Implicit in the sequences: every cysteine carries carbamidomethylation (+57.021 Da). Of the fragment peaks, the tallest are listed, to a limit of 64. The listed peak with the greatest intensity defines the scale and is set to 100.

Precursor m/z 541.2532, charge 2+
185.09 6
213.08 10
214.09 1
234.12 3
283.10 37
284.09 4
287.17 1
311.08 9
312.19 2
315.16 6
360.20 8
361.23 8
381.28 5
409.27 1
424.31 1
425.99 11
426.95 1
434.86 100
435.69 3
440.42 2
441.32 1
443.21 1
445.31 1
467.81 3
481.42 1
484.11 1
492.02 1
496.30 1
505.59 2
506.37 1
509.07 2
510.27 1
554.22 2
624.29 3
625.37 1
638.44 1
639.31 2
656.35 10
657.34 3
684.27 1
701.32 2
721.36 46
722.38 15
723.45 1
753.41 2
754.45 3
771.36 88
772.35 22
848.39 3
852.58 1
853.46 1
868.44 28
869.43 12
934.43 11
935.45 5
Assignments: [(234.12, "y2"), (283.10, "a2"), (311.08, "b2"), (381.28, "y3"), (425.99, "b3"), (426.95, "b3 M+1"), (467.81, "y7 2+"), (554.22, "b4"), (639.31, "y5-NH3"), (656.35, "y5"), (657.34, "y5 M+1"), (701.32, "b5"), (753.41, "y6-H2O"), (754.45, "y6-NH3"), (771.36, "y6"), (772.35, "y6 M+1"), (848.39, "b6"), (934.43, "y7")]
Peptide matches:
1. FYDQFFSK - 0.99
Elemental formula: C54H68N10O14; Calculated monoisotopic mass: 1080.4916 Da; Precursor mass error: +0.2 ppm; Explained intensity: 43%; Backbone bonds with an ion: 6 of 7; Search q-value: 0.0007; From protein: ABC3 transporter permease C-terminal domain-containing protein (mhp452, Q600K3); Position in protein: 1609-1616; Residues whose order the peaks leave open: S7-K8

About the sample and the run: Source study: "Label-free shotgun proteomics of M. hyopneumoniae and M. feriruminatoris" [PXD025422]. The study covers Mesomycoplasma hyopneumoniae 232 and Mycoplasma feriruminatoris. Whole-proteome label-free shotgun comparison of a slow-growing mycoplasma (M. hyopneumoniae) and a fast-growing one (M. feriruminatoris) to study proteome features linked to growth rate. Cells of each species were grown in their own medium, lysed with urea or SDS buffer, with two biological replicates per condition and species. Recorded for this sample: strain: 232; material: cells; medium: Hayflick medium without glucose with 0.5% sodium pyruvate; time: 48 h growth. Enzymatic digestion was performed using trypsin. Mass spectrometer LTQ Orbitrap Velos, fragmentation CID. Fragment m/z values are accurate only to about 0.5.